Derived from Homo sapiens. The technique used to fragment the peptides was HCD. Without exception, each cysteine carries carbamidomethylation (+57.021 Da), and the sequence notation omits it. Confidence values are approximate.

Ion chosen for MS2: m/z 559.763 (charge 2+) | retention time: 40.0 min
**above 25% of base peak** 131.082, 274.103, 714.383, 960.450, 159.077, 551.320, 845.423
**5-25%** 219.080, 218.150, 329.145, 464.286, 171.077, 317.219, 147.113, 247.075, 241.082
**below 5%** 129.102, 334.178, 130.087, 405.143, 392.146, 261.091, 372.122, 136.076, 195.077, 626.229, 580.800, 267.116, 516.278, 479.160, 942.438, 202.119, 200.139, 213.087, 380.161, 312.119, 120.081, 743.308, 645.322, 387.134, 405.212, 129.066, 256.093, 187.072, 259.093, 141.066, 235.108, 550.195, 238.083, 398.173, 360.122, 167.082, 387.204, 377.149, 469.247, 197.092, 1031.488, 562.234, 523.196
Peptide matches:
#1 SADMYSFVAK (99%)
Modifications: none; Monoisotopic mass: 1117.5114 Da; Explained intensity: 87%; Source protein: Rho GTPase-activating protein 44 (ARHGAP44, Q17R89); Location: 198-207; Organism: Homo sapiens; Precursor neutral mass: 1117.511 Da; Order not shown by the fragments: none
Explained peaks: Imm-F at 120.081, y1-H2O at 129.102, y1-NH3 at 130.087, a2 at 131.082, Imm-Y at 136.076, b2-H2O at 141.066, y1 at 147.113, b2 at 159.077, int. AD at 187.072, y2-H2O at 200.139, y2 at 218.150, int. DM-CO at 219.080, int. SF at 235.108, int. DM at 247.075, b3-H2O at 256.093, b3 at 274.103, y3 at 317.219, int. SFV at 334.178, a4 at 377.149, int. YSF-H2O at 380.161, b4-H2O at 387.134, int. YSF at 398.173, b4 at 405.143, int. SFVA at 405.212, y4 at 464.286, b5-H2O at 550.195, y5 at 551.320, y6 at 714.383, y7 at 845.423, y8-H2O at 942.438, y8 at 960.450, y9 at 1031.488